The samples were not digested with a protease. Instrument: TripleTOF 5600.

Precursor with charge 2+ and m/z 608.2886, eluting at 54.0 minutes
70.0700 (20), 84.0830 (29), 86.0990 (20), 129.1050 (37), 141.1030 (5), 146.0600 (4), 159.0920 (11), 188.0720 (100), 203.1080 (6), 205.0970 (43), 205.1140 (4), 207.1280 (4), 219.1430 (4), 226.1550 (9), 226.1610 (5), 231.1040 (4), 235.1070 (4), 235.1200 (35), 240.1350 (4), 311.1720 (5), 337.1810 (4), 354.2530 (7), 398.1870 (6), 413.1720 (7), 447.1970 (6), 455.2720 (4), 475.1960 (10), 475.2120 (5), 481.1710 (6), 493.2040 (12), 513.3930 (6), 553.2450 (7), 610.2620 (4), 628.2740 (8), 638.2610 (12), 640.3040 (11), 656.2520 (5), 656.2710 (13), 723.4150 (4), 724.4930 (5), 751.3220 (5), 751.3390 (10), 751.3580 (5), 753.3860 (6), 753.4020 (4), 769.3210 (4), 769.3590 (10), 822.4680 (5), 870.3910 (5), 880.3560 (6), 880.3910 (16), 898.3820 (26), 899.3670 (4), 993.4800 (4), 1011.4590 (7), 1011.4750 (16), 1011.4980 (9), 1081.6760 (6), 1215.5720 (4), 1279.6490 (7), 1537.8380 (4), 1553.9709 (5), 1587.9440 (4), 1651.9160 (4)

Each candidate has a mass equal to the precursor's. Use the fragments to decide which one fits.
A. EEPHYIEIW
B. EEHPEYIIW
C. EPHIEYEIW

The answer is A.

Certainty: 0.99
Labelled peaks:
205.0970	y1
493.2040	b4
656.2710	b5
769.3590	b6
898.3820	b7
1011.4750	b8
475.1960	b4-18
638.2610	b5-18
751.3390	b6-18
880.3910	b7-18
993.4800	b8-18
628.2740	a5
1215.5720	p
640.3040	internal PHYIE
86.0990	Imm-L/I
159.0920	Imm-W